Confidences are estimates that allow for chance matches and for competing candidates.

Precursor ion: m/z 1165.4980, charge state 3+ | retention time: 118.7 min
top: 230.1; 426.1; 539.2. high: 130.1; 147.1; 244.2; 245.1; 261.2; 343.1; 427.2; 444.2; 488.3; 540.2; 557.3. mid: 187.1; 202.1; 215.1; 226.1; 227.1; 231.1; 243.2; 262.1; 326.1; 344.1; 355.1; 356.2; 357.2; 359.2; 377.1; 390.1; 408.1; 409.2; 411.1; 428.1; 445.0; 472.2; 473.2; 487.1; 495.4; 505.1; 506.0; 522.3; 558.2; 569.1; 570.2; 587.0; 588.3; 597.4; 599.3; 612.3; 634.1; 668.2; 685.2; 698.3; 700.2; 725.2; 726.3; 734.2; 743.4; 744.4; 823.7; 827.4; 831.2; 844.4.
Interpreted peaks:
- y1+, 147.1
- y2-H2O+, 226.1
- y2+, 244.2
- y7++, 444.2
- b5-H2O+, 570.2
- b5+, 588.3
- y5-H2O+, 612.3
- b6-H2O+, 685.2
Top hit: DTNQEDGVIISEHGEDEMDM(+15.99)ESEKEEEKPK at M+1 [25%]; or DTNQEDGVIISEHGEDEM(+15.99)DMESEKEEEKPK at M+1 [15%]
Positional isomers that this scan does not fully resolve.

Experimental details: Digestion of the proteins employed trypsin. Peptide fragmentation: HCD. Fragment tolerance: 0.5 m/z.